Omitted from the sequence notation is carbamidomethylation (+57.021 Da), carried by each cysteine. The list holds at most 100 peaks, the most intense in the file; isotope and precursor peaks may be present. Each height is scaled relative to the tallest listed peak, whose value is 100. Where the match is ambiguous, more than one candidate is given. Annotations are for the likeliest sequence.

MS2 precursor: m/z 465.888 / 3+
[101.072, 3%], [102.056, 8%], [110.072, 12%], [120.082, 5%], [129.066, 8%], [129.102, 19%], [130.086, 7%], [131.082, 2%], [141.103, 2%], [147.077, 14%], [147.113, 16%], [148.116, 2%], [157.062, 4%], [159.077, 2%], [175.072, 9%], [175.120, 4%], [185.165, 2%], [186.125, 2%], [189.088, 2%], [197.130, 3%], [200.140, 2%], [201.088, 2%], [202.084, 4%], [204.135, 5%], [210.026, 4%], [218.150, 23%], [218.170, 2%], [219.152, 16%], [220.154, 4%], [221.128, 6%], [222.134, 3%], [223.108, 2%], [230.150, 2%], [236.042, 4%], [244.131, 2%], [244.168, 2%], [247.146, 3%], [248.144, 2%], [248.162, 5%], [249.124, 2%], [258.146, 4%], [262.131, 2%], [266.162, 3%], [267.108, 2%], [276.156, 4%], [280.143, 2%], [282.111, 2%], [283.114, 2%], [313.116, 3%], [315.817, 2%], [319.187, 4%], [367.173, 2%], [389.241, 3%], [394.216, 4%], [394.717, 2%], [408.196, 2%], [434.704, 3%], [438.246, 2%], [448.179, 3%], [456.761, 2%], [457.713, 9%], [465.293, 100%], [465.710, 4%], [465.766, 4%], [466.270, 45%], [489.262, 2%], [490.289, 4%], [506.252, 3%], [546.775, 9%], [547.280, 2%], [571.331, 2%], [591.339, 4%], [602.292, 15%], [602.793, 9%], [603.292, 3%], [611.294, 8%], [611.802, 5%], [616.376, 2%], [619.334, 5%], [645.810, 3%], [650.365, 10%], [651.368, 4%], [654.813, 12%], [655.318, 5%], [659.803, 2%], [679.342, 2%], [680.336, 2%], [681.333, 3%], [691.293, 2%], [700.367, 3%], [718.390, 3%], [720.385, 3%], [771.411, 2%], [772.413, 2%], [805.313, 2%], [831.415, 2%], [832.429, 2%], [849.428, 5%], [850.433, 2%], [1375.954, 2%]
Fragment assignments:
147.113 → y1
276.156 → y2
389.241 → y3
490.289 → y4
591.339 → y5
720.385 → y6
849.428 → y7
489.262 → y8^2
546.775 → y9^2
611.294 → y10^2
654.813 → y11^2
175.072 → b2
805.313 → b7
129.102 → y1-H2O
130.086 → y1-NH3
258.146 → y2-H2O
831.415 → y7-H2O
602.292 → y10-H2O^2
645.810 → y11-H2O^2
157.062 → b2-H2O
147.077 → a2
102.056 → immonium E
148.116 → y1 iso1
547.280 → y9^2 iso1
602.793 → y10-H2O^2 iso1
603.292 → y10-H2O^2 iso2
655.318 → y11^2 iso1
850.433 → y7 iso1
Assignment: SSEDKEETTIEK - secure
Modified residues: none
Formula: C56H94N14O27
Calculated mass: 1394.6413 Da
Matched intensity: 31%
Cleavages seen: 11 of 11
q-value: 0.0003
Protein: Pre-rRNA-processing protein ESF1 (ESF1, Q06344)
Residues: 424-435
Taxon: Saccharomyces cerevisiae
Residues the ladder does not order: none

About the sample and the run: The sample derives from Saccharomyces cerevisiae. Experimental condition: treatment: anti-FLAG pull-down (bait Xrn1-FLAG); extract: SDS-PAGE in-gel tryptic digest. The digest was prepared with trypsin. The spectra come from Q Exactive, and fragmentation was by HCD.